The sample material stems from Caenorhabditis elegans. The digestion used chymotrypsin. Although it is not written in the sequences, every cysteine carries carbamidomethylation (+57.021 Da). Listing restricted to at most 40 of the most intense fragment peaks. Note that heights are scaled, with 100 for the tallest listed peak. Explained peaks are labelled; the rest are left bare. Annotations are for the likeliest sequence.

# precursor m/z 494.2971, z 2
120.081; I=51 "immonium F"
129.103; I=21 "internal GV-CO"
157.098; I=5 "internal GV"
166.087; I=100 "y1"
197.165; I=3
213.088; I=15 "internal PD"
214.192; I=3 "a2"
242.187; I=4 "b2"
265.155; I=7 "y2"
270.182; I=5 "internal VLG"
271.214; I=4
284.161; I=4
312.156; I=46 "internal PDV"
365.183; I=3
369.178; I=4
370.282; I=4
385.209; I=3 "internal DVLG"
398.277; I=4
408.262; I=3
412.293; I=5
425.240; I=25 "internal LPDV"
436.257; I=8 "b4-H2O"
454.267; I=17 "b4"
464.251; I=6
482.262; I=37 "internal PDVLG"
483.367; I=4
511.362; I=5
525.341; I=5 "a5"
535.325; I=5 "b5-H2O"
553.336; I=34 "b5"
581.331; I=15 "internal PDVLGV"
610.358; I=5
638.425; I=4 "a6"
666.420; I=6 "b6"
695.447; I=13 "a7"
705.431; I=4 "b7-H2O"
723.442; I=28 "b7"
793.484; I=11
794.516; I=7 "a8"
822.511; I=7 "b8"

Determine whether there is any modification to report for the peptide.
No, there is none to report.

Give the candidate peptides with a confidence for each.
KLPDVLGVF - 99%

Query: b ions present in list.
b2, b4, b5, b6, b7 and b8.